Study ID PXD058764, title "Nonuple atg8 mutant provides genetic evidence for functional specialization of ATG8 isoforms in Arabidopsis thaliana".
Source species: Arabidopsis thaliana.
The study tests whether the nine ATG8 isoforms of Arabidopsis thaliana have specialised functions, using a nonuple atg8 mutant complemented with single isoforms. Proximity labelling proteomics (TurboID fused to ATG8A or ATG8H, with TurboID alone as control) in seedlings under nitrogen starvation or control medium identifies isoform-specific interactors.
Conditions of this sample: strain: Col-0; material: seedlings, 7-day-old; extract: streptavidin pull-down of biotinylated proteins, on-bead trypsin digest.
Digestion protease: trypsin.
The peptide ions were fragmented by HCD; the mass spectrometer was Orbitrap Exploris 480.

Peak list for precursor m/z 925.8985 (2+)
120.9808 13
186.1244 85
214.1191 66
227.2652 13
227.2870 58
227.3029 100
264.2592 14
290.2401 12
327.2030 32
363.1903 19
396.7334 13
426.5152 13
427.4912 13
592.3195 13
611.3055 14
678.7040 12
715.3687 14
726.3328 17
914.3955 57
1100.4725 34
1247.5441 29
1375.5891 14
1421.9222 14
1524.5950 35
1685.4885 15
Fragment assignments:
  363.1903 y3 +TDK
  611.3055 y5 +FT
  726.3328 y6 +D
  914.3955 y8 +GM
  1100.4725 y9 +W
  1247.5441 y10 +F
  1524.5950 y12 +C[Methylthio]Q
  214.1191 b2 +NV
  327.2030 b3 +L
  186.1244 a2
Proposed peptide: NVLC[Methylthio]QFWGMDFTTDK
Match confidence: 99%
Molecular formula: C82H119N19O24S3; Theoretical neutral mass: 1849.7837 Da; Taxon: Arabidopsis thaliana; Neutral mass: 1849.782 Da; Stretches of unproven order: N1-V2, C4-Q5, G8-M9, F11-T12, T13-K15